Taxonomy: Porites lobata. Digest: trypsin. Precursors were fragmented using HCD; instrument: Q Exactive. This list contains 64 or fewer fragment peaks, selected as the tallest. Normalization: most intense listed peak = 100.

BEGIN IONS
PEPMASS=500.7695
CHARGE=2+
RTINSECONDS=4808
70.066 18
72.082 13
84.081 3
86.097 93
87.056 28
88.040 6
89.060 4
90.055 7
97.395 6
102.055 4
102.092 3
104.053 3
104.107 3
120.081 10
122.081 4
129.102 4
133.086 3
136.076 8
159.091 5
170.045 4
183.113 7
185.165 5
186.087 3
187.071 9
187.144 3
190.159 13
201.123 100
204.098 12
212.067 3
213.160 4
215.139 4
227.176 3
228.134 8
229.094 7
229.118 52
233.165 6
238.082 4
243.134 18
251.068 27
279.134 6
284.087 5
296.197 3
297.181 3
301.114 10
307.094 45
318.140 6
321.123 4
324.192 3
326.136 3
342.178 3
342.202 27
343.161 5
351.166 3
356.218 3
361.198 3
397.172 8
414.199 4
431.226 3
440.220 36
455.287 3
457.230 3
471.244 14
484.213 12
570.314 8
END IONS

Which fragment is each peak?
y1 +A 90.055, y2 +N 204.098, y3 +N 318.140, y4 +L 431.226, b2 +DL 229.118, b3 +L 342.202, b4 +E 471.244, b5 +V 570.314, y2-H2O 186.087, y2-NH3 187.071, y3-NH3 301.114, y4-NH3 414.199, b3-H2O 324.192, a1 88.040, a2 201.123, int. VL-CO 185.165, int. VL 213.160, int. LE-CO 215.139, int. LL 227.176, int. LN 228.134, int. NN 229.094, int. LE 243.134, int. LNN 342.178, int. LLE 356.218, int. LLEV 455.287, immonium V 72.082, immonium L/I 86.097, immonium N 87.056, immonium E 102.055

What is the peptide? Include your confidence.
1. DLLEVLNNA, 0.99